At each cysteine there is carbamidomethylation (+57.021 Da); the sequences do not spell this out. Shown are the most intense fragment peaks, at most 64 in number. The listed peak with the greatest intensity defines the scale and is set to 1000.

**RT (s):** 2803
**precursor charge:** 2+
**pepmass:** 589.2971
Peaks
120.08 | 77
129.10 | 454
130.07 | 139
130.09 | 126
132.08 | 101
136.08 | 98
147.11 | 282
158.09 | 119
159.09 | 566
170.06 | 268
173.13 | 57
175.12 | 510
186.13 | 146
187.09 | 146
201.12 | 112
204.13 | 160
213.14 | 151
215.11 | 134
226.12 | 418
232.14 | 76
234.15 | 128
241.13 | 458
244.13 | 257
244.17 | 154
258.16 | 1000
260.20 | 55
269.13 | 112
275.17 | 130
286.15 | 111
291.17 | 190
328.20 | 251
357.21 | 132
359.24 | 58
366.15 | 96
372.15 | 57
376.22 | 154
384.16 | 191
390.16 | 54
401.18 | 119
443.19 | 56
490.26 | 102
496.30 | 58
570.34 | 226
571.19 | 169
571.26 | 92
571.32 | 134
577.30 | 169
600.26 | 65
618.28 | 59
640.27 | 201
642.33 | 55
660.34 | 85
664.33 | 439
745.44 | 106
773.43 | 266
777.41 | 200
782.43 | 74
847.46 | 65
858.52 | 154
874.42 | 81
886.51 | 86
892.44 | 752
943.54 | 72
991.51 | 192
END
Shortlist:
1. WVDISSNTAGK - almost certain
Modifications: none
Calculated monoisotopic mass: 1176.5775 Da
Backbone bonds with an ion: 10 of 10
Protein match: Neutral alpha-glucosidase AB (GANAB, Q14697)
Protein positions: 322-332
Protein's organism: Homo sapiens
Neutral mass: 1176.580 Da
Order not shown by the fragments: none
Fragment ions: y1-H2O = 129.10, y1-NH3 = 130.09, y1 = 147.11, immonium W = 159.09, y2 = 204.13, a2 = 258.16, y3 = 275.17, b2 = 286.15, y4 = 376.22, internal SSNT = 390.16, b3 = 401.18, y5 = 490.26, y6 = 577.30, y7 = 664.33, y8 = 777.41, y9-H2O = 874.42, y9 = 892.44, y10 = 991.51

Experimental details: The sample is from Homo sapiens. Recorded for this sample: clinical group: histologically normal; time: fetal; material: liver; extract: basic reversed-phase peptide fractionation; method: basic reversed-phase fractionation, LTQ Orbitrap Elite; fraction: 16. Fragmented using HCD.